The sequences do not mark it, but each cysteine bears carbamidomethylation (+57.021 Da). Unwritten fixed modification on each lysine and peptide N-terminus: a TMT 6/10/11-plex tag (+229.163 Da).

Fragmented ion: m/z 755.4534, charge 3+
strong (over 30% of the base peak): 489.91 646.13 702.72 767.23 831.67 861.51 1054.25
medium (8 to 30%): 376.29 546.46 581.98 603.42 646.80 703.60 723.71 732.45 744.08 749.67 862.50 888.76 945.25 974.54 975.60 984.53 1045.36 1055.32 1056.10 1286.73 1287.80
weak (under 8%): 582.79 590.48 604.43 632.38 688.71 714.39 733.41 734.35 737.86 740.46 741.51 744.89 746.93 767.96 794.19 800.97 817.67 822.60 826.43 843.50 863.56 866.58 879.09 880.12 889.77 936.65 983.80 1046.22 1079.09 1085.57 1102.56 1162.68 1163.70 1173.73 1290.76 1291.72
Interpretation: YKLDIAQLEENLK
How sure: very high, 99%
Modifications: only the fixed ones; Formula: C95[13C]12H177N20[15N]3O29; Precursor mass error: -0.6 ppm; Matched intensity: 68%; Bonds covered: 9 of 12; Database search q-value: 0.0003; Source protein: Hyaluronan mediated motility receptor (HMMR, O75330); Species: Homo sapiens; Observed mass: 2263.338 Da; Order taken from the database: Y1-D4
Annotated peaks:
y1: 376.29
b4 2+: 489.91
b5 2+: 546.46
b6 2+: 581.98
y3: 603.42
y3 isotope: 604.43
b7 2+: 646.13
b8 2+: 702.72
y4-H2O: 714.39
y4: 732.45
b9 2+: 767.23
b10 2+: 831.67
y5-H2O: 843.50
y5: 861.51
y5 isotope: 862.50
b11 2+: 888.76
b12 2+: 945.25
y6: 974.54
y6 isotope: 975.60
y7-NH3: 1085.57
y7: 1102.56
b6: 1162.68
y8: 1173.73
y9: 1286.73
y9 isotope: 1287.80
b7: 1290.76

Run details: The sample originates from Homo sapiens. The sample: fraction: 18. Digestion of the proteins employed trypsin. Mass spectrometer: Orbitrap Fusion Lumos. Fragmentation method: CID. Fragment masses are of low resolution, good to about 0.5 m/z.